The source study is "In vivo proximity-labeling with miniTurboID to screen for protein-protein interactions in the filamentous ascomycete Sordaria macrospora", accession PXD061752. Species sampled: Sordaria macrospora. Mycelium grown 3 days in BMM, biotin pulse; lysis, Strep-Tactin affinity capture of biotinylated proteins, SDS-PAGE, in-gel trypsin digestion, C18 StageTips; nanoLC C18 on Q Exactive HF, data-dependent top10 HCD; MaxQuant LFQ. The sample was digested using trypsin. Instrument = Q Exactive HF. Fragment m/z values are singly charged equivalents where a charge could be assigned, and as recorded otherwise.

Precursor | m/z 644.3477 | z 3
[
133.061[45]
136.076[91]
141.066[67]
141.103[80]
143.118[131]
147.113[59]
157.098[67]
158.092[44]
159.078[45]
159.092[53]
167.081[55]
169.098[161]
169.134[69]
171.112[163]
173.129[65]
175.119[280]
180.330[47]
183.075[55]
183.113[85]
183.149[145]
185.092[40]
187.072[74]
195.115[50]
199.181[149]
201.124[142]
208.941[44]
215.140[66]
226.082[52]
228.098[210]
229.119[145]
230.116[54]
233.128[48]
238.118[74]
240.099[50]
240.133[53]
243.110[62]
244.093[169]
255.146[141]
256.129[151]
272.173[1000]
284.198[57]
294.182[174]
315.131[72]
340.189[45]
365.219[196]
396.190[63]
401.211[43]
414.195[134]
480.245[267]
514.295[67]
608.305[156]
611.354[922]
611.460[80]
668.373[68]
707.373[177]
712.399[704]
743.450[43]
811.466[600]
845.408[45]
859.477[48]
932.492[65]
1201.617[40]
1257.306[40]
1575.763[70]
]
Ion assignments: y_1 +R 175.12, y_2 +P 272.17, y_3 +E 401.21, y_4 +I 514.30, y_5 +P 611.35, y_6 +T 712.40, y_7 +V 811.47, b_2 +AS 159.08, b_5 +SPA 414.20, b_7 +PP 608.31, b_8 +V 707.37, y_1-NH3 158.09, y_2-NH3 255.15, b_2-H2O 141.07, b_3-H2O 228.10, b_5-H2O 396.19, b_13-H2O 1201.62, PA-CO internal 141.10, VA-CO internal 143.12, SP-CO internal 157.10, SP-H2O internal 167.08, PA internal 169.10, VA internal 171.11, VT-CO internal 173.13, VT-H2O internal 183.11, SP internal 185.09, AD internal 187.07, PP internal 195.12, VT internal 201.12, SPA-H2O internal 238.12, DQ internal 244.09, SPA internal 256.13, PPV internal 294.18, ADQ internal 315.13, PIE internal 340.19, APPV internal 365.22, PPVAD internal 480.25
Match: ASSPAPPVADQVVTPIEPR
Confidence in the match: 0.99
Competing matches: none
Monoisotopic mass: 1930.0160 Da
Bonds covered: 11 of 18
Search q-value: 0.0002
Source protein: Exocyst complex component Sec3 PIP2-binding N-terminal domain-containing protein (SMACR_00690, A0A8S8ZXZ4)
Protein's organism: Sordaria macrospora
Order not shown by the fragments: A1-S2, S3-A5, A9-V12